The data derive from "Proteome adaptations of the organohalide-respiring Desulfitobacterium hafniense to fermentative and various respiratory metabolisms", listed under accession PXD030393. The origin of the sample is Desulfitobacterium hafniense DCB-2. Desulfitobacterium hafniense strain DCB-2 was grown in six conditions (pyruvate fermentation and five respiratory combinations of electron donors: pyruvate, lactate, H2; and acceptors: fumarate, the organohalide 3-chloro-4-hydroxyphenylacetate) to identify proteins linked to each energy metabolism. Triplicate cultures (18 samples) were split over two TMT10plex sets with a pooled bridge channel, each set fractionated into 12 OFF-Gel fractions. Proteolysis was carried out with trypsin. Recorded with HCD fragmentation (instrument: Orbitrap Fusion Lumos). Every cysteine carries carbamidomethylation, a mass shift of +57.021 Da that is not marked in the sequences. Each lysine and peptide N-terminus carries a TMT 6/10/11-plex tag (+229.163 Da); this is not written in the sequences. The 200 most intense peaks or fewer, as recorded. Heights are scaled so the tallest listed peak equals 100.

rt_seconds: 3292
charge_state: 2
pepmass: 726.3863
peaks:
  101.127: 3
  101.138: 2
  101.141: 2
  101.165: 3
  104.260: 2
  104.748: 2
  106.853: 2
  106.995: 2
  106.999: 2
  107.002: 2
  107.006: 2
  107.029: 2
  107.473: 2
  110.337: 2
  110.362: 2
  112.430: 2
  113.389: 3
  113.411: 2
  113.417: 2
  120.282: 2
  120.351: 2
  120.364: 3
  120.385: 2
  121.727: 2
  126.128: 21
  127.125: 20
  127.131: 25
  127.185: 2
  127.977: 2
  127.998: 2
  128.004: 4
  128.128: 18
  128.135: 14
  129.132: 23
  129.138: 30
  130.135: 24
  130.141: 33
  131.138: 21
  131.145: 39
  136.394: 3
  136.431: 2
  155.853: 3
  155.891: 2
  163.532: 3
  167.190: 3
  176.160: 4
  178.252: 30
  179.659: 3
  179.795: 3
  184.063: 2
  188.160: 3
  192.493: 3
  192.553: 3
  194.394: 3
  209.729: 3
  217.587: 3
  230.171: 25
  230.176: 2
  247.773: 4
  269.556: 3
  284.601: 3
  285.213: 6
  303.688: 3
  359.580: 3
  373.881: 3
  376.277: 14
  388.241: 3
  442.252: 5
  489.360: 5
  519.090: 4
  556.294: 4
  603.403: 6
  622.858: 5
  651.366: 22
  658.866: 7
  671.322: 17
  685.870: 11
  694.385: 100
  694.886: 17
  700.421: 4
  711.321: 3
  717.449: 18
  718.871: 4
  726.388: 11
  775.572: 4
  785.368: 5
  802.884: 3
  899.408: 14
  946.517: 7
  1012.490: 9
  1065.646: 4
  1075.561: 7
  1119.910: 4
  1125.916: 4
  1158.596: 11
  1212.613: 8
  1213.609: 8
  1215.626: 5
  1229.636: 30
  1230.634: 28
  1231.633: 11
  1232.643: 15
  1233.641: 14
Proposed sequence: M(+15.99)ENDNNLK 0.90
Modifications: oxidation on M1
Molecular formula: C54[13C]8H104N14[15N]2O21S
Monoisotopic mass: 1450.7492 Da
Share of listed intensity explained: 59%
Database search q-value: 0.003
Source protein: Nitrogen regulatory protein P-II (Dhaf_1788, B8FQE4)
Protein positions: 1-8
Precursor neutral mass: 1450.758 Da
Order not shown by the fragments: N3-D4
Fragment ions: 376.277 [y1]; 489.360 [y2]; 603.403 [y3]; 717.449 [y4]; 946.517 [y6]; 1075.561 [y7]; 700.421 [y4-NH3]; 442.252 [b2-CH4SO]; 556.294 [b3-CH4SO]; 671.322 [b4-CH4SO]; 785.368 [b5-CH4SO]; 899.408 [b6-CH4SO]; 1012.490 [b7-CH4SO]; 694.385 [prec-CH4SO 2+]; 726.388 [prec 2+]; 230.171 [cleaved tag]; 126.128 [tag reporter]; 127.125 [tag reporter]; 127.131 [tag reporter]; 128.128 [tag reporter]; 128.135 [tag reporter]; 129.132 [tag reporter]; 129.138 [tag reporter]; 130.135 [tag reporter]; 130.141 [tag reporter]; 131.138 [tag reporter]; 131.145 [tag reporter]; 694.886 [prec-CH4SO 2+ 13C]